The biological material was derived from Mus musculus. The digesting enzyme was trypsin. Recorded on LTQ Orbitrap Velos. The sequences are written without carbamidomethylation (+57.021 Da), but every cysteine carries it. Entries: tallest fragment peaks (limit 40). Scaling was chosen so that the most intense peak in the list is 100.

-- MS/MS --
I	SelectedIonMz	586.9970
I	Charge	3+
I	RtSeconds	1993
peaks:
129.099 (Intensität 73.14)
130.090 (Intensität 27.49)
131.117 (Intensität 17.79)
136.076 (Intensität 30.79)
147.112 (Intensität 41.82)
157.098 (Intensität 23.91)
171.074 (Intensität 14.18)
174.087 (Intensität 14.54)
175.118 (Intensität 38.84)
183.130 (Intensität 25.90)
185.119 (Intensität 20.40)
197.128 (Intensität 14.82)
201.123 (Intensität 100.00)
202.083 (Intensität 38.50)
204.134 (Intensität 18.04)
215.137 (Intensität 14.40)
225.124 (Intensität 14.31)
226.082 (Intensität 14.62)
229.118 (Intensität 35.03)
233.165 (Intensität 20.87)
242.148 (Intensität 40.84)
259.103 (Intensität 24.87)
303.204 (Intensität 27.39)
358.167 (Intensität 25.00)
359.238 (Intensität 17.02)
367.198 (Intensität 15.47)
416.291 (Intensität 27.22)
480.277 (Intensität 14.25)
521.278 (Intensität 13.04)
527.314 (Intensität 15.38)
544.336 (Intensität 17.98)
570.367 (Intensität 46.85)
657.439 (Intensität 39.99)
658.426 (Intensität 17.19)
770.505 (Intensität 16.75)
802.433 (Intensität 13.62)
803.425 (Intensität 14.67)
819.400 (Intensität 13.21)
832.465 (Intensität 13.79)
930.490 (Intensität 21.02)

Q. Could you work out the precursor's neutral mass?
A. From (m/z − 1.00728) × 3 we get 1757.969 Da.

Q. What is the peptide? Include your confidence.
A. NSGVLFENQLLQIGVK
Confidence: 99%
Other possibilities: none close

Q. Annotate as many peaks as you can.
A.
147.112  y1
174.087  a2
202.083  b2
259.103  b3
303.204  y3
358.167  b4
416.291  y4
527.314  y5-NH3
544.336  y5
657.439  y6
770.505  y7

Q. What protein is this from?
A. AP-2 complex subunit alpha-1 (Ap2a1, P17426), residues 751 to 766.